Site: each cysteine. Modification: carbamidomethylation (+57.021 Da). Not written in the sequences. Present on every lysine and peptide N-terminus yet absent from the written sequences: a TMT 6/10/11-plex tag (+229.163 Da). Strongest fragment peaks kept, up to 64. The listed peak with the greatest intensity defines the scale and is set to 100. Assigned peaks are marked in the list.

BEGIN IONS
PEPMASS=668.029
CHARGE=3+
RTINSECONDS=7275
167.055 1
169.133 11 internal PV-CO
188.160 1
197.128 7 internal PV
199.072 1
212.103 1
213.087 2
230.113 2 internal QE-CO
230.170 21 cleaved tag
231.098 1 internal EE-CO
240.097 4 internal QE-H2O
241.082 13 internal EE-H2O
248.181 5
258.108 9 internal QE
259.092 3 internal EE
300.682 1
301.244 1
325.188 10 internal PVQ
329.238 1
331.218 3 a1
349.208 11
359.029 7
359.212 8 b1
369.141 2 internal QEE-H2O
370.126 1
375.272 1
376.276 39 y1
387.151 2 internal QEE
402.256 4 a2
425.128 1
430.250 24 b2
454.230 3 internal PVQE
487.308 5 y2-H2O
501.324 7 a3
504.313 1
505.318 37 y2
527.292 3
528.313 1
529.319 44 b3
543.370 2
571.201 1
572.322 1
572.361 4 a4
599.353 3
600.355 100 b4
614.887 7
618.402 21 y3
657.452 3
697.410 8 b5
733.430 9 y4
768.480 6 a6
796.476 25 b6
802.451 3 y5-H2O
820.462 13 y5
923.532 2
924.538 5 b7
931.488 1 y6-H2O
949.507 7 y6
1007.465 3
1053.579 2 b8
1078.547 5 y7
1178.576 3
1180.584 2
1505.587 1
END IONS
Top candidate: EAVAPVQEESDLEK (very strong, 99%)
Modifications: only the fixed ones; Formula: C81[13C]8H146N18[15N]2O31; Explained intensity: 87%; Bond coverage: 13 of 13; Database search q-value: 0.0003; Protein's organism: Homo sapiens; Order taken from the database: none

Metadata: The material is from Homo sapiens. The sample: material: lung tissue; clinical group: never-smoker lung adenocarcinoma without EGFR or ALK alteration; extract: tryptic peptides, high-pH reversed-phase fraction, global proteome; fraction: 5. Digestion of the proteins employed trypsin. Fragment spectra were generated by HCD and measured on Q Exactive.